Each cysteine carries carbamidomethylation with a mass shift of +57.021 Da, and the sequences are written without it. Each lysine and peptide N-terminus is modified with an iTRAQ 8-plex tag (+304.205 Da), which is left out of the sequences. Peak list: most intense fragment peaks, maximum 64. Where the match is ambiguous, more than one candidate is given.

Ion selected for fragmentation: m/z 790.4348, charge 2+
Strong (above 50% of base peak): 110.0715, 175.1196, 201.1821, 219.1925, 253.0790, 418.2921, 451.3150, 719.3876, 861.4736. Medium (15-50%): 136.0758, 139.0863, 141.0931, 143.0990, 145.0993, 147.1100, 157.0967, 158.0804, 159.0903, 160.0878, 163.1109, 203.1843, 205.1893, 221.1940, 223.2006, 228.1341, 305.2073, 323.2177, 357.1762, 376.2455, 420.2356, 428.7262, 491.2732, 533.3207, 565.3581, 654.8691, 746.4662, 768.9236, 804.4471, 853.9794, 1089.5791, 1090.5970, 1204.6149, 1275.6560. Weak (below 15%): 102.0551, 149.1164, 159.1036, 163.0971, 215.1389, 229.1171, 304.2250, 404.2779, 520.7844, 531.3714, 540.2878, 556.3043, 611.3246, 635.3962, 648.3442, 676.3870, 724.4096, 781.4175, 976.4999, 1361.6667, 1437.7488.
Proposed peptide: ADLDHLAAFFR
Confidence in the match: 99%
Modifications: only the fixed ones
Error: +5.6 ppm
Explained intensity: 27%
Cleavages seen: 9 of 10
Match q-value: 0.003
Observed mass: 1578.855 Da
Assigned peaks: 110.0715 (Imm-H) | 175.1196 (y1+) | 376.2455 (b1+) | 428.7262 (b5++) | 491.2732 (b2+) | 520.7844 (b7++) | 540.2878 (y4+) | 556.3043 (b8++) | 611.3246 (y5+) | 719.3876 (b4+) | 724.4096 (y6+) | 781.4175 (precursor-H2O++) | 861.4736 (y7+) | 976.4999 (y8+) | 1089.5791 (y9+) | 1204.6149 (y10+)

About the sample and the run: Species sampled: Penaeus vannamei. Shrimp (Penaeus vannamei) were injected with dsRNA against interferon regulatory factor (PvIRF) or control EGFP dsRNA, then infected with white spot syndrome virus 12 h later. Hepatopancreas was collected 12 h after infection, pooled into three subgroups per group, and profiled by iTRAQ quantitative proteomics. Conditions of this sample: material: hepatopancreas; treatment: white spot syndrome virus infection; time: 12 h post infection. The enzyme used for digestion was trypsin. Acquired on Q Exactive HF.